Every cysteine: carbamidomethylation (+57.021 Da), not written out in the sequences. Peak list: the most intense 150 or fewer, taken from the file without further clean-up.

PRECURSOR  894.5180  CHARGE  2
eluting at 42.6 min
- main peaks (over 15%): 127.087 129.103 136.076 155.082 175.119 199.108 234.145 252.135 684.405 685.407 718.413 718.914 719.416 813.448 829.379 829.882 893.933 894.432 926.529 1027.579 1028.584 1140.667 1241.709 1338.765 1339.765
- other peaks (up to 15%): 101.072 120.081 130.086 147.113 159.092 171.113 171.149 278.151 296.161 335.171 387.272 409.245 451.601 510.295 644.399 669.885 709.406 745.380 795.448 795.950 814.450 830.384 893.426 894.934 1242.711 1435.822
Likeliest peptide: VVPGPPTLTLEPAELVR [99%]
Modifications: none | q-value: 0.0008 | Neutral mass: 1787.021 Da | Order not fixed by the main ion series: P3-G4, P12-E14, L15-V16
Fragment matches: int. PG-CO at 127.087, int. PG at 155.082, int. PT-CO at 171.113, a2 at 171.149, y1 at 175.119, int. PT at 199.108, int. PGP at 252.135, int. PPT-H2O at 278.151, int. PPT at 296.161, y3 at 387.272, int. PPTL at 409.245, int. PPTLT at 510.295, y12++ at 669.885, y6 at 684.405, y6 iso1 at 685.407, y13-H2O++ at 709.406, y13++ at 718.413, y13++ iso1 at 718.914, y13++ iso2 at 719.416, y15++ at 795.448, y15++ iso1 at 795.950, y7 at 813.448, y7 iso1 at 814.450, y8 at 926.529, y9 at 1027.579, y9 iso1 at 1028.584, y10 at 1140.667, y11 at 1241.709, y11 iso1 at 1242.711, y12 at 1338.765, y12 iso1 at 1339.765, y13 at 1435.822

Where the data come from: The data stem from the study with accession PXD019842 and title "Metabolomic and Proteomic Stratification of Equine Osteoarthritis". The sample was taken from Equus caballus. Recorded for this sample: material: synovial fluid; extract: native (no depletion). Proteolysis was carried out with trypsin. The instrument in this experiment was Q Exactive.